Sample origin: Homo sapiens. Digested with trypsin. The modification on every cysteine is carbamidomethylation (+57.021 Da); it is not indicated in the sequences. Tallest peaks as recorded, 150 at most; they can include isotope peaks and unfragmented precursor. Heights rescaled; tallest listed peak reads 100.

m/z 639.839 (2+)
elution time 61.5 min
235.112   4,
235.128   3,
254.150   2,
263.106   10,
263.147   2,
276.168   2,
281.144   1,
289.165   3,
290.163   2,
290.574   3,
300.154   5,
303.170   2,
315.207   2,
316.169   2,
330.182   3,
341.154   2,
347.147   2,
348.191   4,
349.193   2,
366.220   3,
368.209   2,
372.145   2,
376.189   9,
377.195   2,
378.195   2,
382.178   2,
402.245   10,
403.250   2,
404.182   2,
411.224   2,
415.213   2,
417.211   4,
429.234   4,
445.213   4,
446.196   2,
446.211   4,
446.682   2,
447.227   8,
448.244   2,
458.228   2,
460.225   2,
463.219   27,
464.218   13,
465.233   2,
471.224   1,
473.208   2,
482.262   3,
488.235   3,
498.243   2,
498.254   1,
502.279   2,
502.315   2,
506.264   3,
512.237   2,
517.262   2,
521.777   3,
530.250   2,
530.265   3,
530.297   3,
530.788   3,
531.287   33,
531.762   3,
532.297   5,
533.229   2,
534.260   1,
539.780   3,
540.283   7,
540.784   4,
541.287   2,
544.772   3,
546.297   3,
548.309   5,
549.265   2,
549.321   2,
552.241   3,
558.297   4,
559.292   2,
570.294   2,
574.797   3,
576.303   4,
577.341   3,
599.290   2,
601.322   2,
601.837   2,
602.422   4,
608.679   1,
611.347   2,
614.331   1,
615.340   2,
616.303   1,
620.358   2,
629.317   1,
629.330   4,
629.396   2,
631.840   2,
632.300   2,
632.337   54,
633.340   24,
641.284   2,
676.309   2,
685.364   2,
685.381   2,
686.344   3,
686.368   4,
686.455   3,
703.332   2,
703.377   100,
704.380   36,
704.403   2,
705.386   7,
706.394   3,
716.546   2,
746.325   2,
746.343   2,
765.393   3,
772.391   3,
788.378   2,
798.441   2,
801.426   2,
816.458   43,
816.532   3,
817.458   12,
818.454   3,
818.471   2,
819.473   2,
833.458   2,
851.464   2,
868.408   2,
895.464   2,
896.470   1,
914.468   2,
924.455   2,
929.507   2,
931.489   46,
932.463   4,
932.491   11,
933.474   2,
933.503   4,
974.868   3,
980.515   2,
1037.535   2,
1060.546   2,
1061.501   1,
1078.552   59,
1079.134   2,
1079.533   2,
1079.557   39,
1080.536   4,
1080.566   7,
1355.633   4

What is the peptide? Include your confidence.
SIFDIATELNR, 0.99

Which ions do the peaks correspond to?
y6: 703.38
y9: 1078.55
y5: 632.34
y8: 931.49
y7: 816.46
y9 isotope: 1079.56
y6 isotope: 704.38
y4: 531.29
b4: 463.22
y5 isotope: 633.34
y7 isotope: 817.46
y8 isotope: 932.49
y3: 402.25
int. IFD: 376.19
int. FDIA: 447.23
y6 2nd isotope: 705.39
y9 2nd isotope: 1080.57
a5: 548.31
int. DIA: 300.15
b3: 348.19
b4-H2O: 445.21
y8 2nd isotope: 933.50
b5-H2O: 558.30
b6-H2O: 629.33
b5: 576.30
y2: 289.17
y7 2nd isotope: 818.45
b3-H2O: 330.18
y6 3rd isotope: 706.39
y9 2+: 539.78
y6-NH3: 686.34
y9-H2O: 1060.55
y6-H2O: 685.36
y8-NH3: 914.47
y3 isotope: 403.25
int. IFD isotope: 377.20
b3 isotope: 349.19
y7-H2O: 798.44
int. TELN: 458.23
y5-H2O: 614.33

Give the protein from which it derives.
Lipoamide acyltransferase component of branched-chain alpha-keto acid dehydrogenase complex, mitochondrial (DBT, P11182), residues 366 to 376.

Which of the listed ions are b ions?
b3, b4 and b5.